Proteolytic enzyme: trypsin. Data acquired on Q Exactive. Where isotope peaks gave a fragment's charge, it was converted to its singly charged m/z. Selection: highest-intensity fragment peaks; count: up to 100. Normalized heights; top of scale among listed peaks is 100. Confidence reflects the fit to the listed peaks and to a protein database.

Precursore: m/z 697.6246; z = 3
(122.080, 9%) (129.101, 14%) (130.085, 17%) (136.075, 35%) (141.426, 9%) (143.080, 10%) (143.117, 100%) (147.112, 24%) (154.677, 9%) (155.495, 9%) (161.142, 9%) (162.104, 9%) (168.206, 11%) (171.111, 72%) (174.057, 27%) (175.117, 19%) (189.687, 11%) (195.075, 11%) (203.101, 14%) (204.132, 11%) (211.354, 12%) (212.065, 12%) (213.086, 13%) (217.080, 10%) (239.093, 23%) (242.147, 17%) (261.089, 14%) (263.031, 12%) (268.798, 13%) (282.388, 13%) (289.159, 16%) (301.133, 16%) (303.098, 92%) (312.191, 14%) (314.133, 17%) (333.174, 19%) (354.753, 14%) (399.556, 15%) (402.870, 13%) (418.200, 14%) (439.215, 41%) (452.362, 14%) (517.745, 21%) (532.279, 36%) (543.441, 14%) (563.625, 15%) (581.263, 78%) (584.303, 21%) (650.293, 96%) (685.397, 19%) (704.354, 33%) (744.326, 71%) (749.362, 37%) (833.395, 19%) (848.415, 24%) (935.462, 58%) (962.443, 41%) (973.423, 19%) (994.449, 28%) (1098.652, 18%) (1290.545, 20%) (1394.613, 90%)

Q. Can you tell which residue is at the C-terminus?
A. It is arginine (R).

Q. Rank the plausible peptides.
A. {"AVAADDEEMDATQYYENR": "firm, 99%"}

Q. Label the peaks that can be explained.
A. a2 at 143.117, y4 at 581.263, b2 at 171.111, y5 at 744.326, imm Y at 136.075, y1 at 175.117, y7 at 973.423, b3 at 242.147, y2 at 289.159, y3 at 418.200

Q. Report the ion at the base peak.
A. At m/z 143.117: a2, corresponding to the first 2 residues (AV), charge 1+, minus CO.